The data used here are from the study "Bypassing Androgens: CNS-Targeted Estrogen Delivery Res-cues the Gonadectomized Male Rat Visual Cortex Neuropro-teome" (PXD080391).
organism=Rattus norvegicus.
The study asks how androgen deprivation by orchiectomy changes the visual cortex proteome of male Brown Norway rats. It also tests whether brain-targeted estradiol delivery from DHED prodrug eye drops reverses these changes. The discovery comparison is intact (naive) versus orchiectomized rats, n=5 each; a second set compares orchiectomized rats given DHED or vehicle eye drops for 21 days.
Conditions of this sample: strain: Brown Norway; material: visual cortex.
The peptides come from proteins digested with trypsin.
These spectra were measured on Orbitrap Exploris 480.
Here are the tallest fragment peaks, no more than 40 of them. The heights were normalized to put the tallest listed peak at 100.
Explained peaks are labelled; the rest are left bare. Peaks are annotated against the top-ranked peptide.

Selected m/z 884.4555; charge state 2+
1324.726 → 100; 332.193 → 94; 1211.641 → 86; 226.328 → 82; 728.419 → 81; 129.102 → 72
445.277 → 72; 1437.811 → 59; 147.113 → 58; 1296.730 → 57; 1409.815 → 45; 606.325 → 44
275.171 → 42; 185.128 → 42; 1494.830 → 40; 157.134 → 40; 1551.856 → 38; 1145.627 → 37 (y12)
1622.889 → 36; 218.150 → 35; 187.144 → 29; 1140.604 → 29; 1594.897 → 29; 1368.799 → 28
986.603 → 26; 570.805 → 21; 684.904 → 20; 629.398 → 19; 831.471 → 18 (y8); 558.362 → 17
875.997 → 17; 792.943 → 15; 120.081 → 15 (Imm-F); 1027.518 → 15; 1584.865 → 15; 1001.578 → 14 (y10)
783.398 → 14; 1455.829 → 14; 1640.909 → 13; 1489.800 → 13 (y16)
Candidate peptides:
1. FMGSSLGSGLGTLGNTIR (60%)
Precursor neutral mass: 1766.896 Da
Further peaks fit a co-eluting peptide: ALESPERPFLAILGGAK/2 at m/z 885.00, with y1 147.113, b2 185.128, y2 218.150, y3 275.171, y4 332.193, y5 445.277, y6 558.362, y7 629.398, b7 783.398, y10 986.603, b9 1027.518, b10 1140.604, b11 1211.641, b12 1324.726, y13 1368.799, b13 1437.811, y14 1455.829, b14 1494.830, b15 1551.856, y15 1584.865, b16 1622.889